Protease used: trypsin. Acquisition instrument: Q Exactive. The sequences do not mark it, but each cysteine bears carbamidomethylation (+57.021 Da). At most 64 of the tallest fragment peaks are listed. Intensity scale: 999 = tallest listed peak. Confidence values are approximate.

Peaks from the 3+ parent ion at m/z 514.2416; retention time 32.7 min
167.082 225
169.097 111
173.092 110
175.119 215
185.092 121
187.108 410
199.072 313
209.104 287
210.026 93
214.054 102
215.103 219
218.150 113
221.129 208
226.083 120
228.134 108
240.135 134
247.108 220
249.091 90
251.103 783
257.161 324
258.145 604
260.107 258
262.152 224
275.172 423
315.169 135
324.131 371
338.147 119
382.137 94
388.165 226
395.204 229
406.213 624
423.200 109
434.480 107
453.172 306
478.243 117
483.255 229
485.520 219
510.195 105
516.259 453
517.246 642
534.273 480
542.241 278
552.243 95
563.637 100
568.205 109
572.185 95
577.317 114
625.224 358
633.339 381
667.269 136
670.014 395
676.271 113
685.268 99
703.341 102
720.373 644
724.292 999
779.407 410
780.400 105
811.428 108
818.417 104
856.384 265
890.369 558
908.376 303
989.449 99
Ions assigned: {"275.172": "y2 +QK", "406.213": "y3 +M", "534.273": "y4 +Q", "633.339": "y5 +V", "720.373": "y6 +S", "215.103": "b2 +VD", "423.200": "b4 +AH", "667.269": "b6 +DE", "724.292": "b7 +G", "908.376": "b9 +PS", "257.161": "y2-18", "516.259": "y4-18", "517.246": "y4-17", "703.341": "y6-17", "890.369": "b9-18", "187.108": "a2", "258.145": "a3", "395.204": "a4", "167.082": "internal PS-18", "185.092": "internal PS", "209.104": "internal AH", "228.134": "internal VQ", "260.107": "internal QM", "315.169": "internal SVQ", "324.131": "internal DAH", "382.137": "internal HDE", "388.165": "internal QMQ", "453.172": "internal AHDE"}
Best candidate: VDAHDEGPSVQMQK
How sure: more likely than not
Could also be: VDAHEDGPSVQMQK, less likely
More than one peptide fits the precursor and some of the fragments.